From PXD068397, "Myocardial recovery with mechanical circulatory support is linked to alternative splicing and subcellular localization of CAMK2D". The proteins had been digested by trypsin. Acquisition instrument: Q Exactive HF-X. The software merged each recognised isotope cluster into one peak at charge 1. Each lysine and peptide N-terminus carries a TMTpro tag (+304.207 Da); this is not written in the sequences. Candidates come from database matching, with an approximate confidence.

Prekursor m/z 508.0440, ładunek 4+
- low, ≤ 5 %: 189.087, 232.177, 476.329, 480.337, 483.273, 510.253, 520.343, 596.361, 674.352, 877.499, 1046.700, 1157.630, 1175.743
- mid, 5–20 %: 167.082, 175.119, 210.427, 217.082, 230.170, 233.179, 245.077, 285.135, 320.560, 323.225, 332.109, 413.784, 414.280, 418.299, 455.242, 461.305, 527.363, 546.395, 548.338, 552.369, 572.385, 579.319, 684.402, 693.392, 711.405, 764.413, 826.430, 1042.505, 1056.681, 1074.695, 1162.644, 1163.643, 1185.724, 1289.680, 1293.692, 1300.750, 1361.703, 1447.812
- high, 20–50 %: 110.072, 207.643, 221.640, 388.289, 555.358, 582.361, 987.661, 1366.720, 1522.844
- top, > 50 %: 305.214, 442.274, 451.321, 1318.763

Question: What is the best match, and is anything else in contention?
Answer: HLKSEDEMK, 0.99

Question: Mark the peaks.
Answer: 451.321 = y1 +K | 582.361 = y2 +M | 711.405 = y3 +E | 826.430 = y4 +D | 1042.505 = y6 +SE | 442.274 = b1 +H | 221.640 = b1²⁺ | 555.358 = b2 +L | 987.661 = b3 +K | 1074.695 = b4 +S | 1318.763 = b6 +ED | 1447.812 = b7 +E | 483.273 = b7³⁺ | 693.392 = y3-H2O | 1056.681 = b4-H2O | 1185.724 = b5-H2O | 1300.750 = b6-H2O | 414.280 = a1 | 527.363 = a2 | 1046.700 = a4 | 189.087 = int. SE-CO | 217.082 = int. SE | 245.077 = int. ED | 332.109 = int. SED | 520.343 = int. KS | 546.395 = int. LK | 764.413 = int. KSED | 110.072 = imm(H) | 305.214 = cleaved tag

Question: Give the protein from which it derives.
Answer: Myoglobin (MB, P02144), residues 49 to 57.

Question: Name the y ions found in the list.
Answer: y1, y2, y3, y4 and y6.

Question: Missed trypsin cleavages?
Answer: 1, on the C-terminal side of K3.

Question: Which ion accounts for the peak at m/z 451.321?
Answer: For m/z 451.321, the assignment is y1: the last residue (K), charge 1+.